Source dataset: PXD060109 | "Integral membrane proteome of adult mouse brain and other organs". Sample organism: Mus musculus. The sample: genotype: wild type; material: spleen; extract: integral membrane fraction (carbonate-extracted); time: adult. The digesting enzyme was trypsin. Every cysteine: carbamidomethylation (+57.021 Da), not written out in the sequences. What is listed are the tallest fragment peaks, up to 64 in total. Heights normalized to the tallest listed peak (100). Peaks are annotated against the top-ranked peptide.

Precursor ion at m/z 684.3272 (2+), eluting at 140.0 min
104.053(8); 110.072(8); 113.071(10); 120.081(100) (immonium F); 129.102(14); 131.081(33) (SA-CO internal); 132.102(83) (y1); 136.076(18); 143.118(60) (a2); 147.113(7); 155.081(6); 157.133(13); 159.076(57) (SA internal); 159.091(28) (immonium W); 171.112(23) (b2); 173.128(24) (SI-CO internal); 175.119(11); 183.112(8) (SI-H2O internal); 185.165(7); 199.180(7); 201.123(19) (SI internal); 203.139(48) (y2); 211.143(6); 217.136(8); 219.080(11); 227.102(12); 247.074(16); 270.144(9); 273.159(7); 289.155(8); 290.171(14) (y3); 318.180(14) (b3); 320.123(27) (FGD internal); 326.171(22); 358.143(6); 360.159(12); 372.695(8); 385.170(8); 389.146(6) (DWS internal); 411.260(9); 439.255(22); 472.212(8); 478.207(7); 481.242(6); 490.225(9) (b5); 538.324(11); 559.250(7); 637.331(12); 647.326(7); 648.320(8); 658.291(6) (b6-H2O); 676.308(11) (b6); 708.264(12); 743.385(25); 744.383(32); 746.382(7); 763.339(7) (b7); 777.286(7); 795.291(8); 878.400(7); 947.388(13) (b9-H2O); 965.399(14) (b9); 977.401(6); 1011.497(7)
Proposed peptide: GIFGDWSDSISAL (firm, 99%)
Elemental formula: C62H90N14O21
Calculated monoisotopic mass: 1366.6405 Da
Intensity explained: 57%
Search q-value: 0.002
Source protein: Syncollin (Sycn, Q8VCK7)
Residues: 117-129
Cleavage: one end was not made by the enzyme